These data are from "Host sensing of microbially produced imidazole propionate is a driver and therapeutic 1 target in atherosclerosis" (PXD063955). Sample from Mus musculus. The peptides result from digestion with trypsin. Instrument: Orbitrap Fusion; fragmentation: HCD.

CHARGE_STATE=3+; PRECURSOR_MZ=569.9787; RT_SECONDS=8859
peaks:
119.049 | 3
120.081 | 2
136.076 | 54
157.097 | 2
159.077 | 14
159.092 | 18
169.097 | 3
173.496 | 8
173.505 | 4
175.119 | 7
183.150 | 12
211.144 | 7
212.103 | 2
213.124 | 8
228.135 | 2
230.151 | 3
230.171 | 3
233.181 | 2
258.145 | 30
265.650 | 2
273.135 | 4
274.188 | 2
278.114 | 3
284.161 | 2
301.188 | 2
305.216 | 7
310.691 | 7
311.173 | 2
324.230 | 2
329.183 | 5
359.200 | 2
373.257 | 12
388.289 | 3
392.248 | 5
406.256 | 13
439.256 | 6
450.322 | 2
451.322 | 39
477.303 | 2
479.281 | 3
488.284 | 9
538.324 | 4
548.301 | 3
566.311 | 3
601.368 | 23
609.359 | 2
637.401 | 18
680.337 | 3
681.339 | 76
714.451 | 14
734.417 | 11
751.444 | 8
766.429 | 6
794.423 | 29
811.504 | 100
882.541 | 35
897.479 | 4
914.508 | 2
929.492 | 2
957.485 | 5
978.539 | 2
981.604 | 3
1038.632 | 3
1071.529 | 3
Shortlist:
1. [TMTpro]-SSSDLYNWK[TMTpro] (99%)
Modified residues: a TMTpro tag on the N-terminus and a TMTpro tag on K9 | Molecular formula: C65[13C]14H120N14[15N]4O23 | Precursor error: +1.0 ppm | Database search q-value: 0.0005 | Order taken from the database: none
Interpreted peaks:
136.076: Imm-Y
159.092: Imm-W
278.114: internal-YN
305.216: whole tag
310.691: y2-17^2
392.248: b1
451.322: y1
479.281: b2
548.301: b3-18
566.311: b3
637.401: y2
681.339: b4
734.417: y3-17
751.444: y3
766.429: a5
794.423: b5
897.479: y4-17
914.508: y4
929.492: a6
957.485: b6
1071.529: b7